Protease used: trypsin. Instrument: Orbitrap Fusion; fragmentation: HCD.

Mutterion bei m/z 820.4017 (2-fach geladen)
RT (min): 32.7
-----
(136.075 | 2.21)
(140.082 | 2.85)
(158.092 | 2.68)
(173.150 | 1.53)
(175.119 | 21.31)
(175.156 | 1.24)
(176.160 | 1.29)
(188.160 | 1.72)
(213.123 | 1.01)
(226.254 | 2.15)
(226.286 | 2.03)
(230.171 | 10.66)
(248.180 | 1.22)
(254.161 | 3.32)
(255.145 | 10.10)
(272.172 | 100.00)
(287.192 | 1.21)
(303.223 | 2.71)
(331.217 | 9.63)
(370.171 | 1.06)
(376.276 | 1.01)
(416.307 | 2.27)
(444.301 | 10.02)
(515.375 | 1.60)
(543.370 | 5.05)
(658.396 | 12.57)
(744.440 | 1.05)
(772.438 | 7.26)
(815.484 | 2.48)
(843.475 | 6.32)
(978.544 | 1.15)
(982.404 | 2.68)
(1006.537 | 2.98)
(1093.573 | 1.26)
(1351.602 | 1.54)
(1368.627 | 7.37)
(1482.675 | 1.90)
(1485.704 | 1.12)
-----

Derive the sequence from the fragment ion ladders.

In neutral form, the 2+ precursor at m/z 820.4017 has a mass of 1638.789 Da.

Series: y; read from: C-terminus; start: water plus a proton (19.018):
y1 175.119: +156.101 = R
y2 272.172: +97.053 = P
y 982.404: +710.232 = an unresolved gap
The whole peptide (MH+) lies 657.39 above the last y ion, matching an unresolved gap

The b ions, taken from the N-terminus, build up from a proton (1.007):
b1 331.217: +330.210 = T with the terminal +229.16
b2 444.301: +113.084 = L/I
b3 543.370: +99.069 = V
b4 658.396: +115.026 = D
b5 772.438: +114.042 = N
b6 843.475: +71.037 = A
b7 1006.537: +163.062 = Y
b8 1093.573: +87.036 = S
b10 1368.627: +275.054 = a gap, perhaps C(+57.02) + D
Remaining mass between the last b ion and MH+ - H2O: 253.16 = a gap, perhaps P + R

These steps get as far as (+229.16)-TLVDNAYS[275.054 Da]PR, leaving the gaps open. Read L as L or I.

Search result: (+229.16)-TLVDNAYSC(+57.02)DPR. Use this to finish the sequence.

C(+57.02)D accounts for the 275.054 gap (calc. 275.058).
Whole peptide: calculated 1638.787 Da, measured 1638.789.

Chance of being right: 0.99
Peak labels: 136.075 = Y immonium; 158.092 = y1-NH3; 175.119 = y1; 230.171 = cleaved tag; 254.161 = y2-H2O; 255.145 = y2-NH3; 272.172 = y2; 303.223 = a1; 331.217 = b1; 370.171 = y3-NH3; 416.307 = a2; 444.301 = b2; 515.375 = a3; 543.370 = b3; 658.396 = b4; 744.440 = a5; 772.438 = b5; 815.484 = a6; 843.475 = b6; 978.544 = a7; 982.404 = y8; 1006.537 = b7; 1093.573 = b8; 1351.602 = b10-NH3; 1368.627 = b10